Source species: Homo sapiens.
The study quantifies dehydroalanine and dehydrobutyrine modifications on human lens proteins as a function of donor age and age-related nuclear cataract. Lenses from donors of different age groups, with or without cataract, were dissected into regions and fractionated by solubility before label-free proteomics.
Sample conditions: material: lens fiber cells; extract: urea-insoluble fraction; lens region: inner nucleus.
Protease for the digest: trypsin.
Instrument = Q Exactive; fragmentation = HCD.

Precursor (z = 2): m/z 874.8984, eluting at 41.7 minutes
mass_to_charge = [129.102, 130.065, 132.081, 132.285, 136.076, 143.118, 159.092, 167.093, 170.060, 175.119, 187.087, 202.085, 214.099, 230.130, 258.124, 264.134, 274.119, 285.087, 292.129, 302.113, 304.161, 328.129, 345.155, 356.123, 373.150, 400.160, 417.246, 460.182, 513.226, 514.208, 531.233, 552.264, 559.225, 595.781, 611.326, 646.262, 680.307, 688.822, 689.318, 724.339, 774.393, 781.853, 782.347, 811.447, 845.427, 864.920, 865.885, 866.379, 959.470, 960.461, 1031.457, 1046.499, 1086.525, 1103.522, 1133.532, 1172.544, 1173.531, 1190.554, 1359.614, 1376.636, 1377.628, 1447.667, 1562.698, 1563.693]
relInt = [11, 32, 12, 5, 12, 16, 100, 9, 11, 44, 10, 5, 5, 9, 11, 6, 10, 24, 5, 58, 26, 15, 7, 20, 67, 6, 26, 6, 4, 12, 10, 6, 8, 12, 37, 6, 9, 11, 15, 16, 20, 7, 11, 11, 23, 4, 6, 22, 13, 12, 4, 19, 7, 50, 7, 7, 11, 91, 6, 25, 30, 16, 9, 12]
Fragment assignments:
mz,ion
175.119,y1 +R
304.161,y2 +E
417.246,y3 +I
611.326,y4 +H[Carbamidomethyl]
774.393,y5 +Y
845.427,y6 +A
959.470,y7 +N
1046.499,y8 +S
1103.522,y9 +G
552.264,y9++
1190.554,y10 +S
595.781,y10++
1376.636,y11 +W
688.822,y11++
1447.667,y12 +A
724.339,y12++
1562.698,y13 +D
781.853,y13++
302.113,b2 +WD
373.150,b3 +A
559.225,b4 +W
646.262,b5 +S
1172.544,y10-H2O
1173.531,y10-NH3
1359.614,y11-NH3
680.307,y11-NH3++
274.119,a2
345.155,a3
531.233,a4
865.885,prec-H2O++
866.379,prec-NH3++
230.130,internal-AW-CO
258.124,internal-AW
460.182,internal-DAWS
136.076,imm Y
159.092,imm W
689.318,y11++ isotope
1377.628,y11 isotope
1563.693,y13 isotope
Ranking:
1) WDAWSGSNAYH[Carbamidomethyl]IER, 90%
PTMs: carbamidomethylation on H11; Theoretical neutral mass: 1747.7703 Da; Observed mass: 1747.782 Da; Residues whose order the peaks leave open: none